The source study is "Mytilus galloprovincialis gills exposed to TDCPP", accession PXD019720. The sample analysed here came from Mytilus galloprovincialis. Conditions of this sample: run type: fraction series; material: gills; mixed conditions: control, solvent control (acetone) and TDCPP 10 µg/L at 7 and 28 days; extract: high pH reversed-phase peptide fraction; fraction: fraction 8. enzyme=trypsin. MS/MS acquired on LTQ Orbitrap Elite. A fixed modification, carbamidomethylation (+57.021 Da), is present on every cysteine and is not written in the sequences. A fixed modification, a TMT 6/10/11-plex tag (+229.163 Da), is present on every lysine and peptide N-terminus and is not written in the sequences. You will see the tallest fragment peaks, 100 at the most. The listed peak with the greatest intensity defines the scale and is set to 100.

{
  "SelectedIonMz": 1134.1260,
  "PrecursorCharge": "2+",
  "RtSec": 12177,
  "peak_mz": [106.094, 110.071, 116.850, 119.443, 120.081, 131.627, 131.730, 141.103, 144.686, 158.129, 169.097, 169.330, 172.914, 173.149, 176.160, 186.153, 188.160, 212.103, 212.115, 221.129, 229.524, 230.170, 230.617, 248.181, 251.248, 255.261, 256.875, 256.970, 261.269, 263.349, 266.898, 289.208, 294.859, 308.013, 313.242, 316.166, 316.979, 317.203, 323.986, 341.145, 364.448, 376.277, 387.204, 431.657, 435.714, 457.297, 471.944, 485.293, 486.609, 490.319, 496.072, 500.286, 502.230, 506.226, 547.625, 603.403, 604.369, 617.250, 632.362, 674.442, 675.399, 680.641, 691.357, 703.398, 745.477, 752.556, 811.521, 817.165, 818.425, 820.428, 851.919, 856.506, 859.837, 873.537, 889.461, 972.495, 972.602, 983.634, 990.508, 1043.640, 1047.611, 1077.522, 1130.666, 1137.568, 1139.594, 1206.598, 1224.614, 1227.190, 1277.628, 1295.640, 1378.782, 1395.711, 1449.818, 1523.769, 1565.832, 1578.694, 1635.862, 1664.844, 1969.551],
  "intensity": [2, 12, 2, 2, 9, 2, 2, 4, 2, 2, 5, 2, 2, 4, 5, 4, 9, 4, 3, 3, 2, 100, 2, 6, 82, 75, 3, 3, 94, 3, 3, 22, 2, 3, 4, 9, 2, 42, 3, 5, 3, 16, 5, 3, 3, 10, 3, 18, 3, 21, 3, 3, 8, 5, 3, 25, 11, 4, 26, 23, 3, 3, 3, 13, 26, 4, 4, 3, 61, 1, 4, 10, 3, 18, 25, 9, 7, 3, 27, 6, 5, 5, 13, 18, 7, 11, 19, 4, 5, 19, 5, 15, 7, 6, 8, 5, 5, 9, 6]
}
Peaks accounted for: 120.081 immonium F; 141.103 int. PA-CO; 169.097 int. PA; 230.170 cleaved tag; 289.208 a(1)+; 316.166 int. PAF; 317.203 b(1)+; 376.277 y(1)+; 387.204 int. PAFA; 457.297 a(3)+; 485.293 b(3)+; 490.319 y(2)+; 502.230 int. PAFAD; 603.403 y(3)+; 604.369 a(4)+; 632.362 b(4)+; 674.442 y(4)+; 675.399 a(5)+; 703.398 b(5)+; 745.477 y(5)+; 818.425 b(6)+; 856.506 y(6)-NH3+; 873.537 y(6)+; 889.461 b(7)+; 972.495 b(8)-H2O+; 972.602 y(7)+; 990.508 b(8)+; 1043.640 y(8)+; 1130.666 y(9)+; 1137.568 b(9)+; 1206.598 b(10)-H2O+; 1224.614 b(10)+; 1277.628 b(11)-H2O+; 1295.640 b(11)+; 1378.782 y(11)+; 1449.818 y(12)+; 1664.844 b(15)+
Shortlist:
1. SPAFADATFSAVQAALNK: 99%
Modifications: only the fixed ones | Molecular formula: C97[13C]8H165N23[15N]2O30 | Calculated monoisotopic mass: 2266.2363 Da | Mass error: +0.5 ppm | Share of listed intensity explained: 58% | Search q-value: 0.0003 | Protein match: Rootletin (MGAL_10B030738, A0A8B6DTX0) | Position in protein: 552-569 | Protein's organism: Mytilus galloprovincialis